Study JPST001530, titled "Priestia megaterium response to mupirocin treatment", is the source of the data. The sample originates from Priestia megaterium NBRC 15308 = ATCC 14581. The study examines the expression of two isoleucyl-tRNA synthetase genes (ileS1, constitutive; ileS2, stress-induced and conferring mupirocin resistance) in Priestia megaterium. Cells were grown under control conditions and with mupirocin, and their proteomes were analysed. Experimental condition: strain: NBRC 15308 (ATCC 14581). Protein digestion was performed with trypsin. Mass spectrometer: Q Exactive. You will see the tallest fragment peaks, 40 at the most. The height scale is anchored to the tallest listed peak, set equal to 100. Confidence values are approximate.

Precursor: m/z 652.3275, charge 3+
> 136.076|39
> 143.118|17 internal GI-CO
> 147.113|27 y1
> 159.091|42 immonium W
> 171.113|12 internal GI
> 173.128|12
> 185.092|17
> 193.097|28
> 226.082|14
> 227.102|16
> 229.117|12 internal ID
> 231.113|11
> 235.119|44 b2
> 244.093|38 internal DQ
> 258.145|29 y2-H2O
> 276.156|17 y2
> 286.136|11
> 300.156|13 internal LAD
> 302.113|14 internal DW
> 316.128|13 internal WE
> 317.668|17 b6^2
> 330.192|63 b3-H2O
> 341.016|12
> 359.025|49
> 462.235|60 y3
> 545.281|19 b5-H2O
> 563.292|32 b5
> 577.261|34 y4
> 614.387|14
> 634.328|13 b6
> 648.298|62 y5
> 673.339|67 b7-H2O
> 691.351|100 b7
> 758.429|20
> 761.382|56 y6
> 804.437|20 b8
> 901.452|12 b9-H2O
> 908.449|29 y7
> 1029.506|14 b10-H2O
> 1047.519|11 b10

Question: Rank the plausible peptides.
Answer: HPLTNAGIDQFLADWEK
Posterior probability: 0.99

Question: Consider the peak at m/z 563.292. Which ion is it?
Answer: The ion b5 gives the peak at m/z 563.292; it corresponds to the first 5 residues (HPLTN), charge 1+.

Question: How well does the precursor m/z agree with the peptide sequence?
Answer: Taking 652.3268 as the calculated m/z, the error equals +1.1 ppm.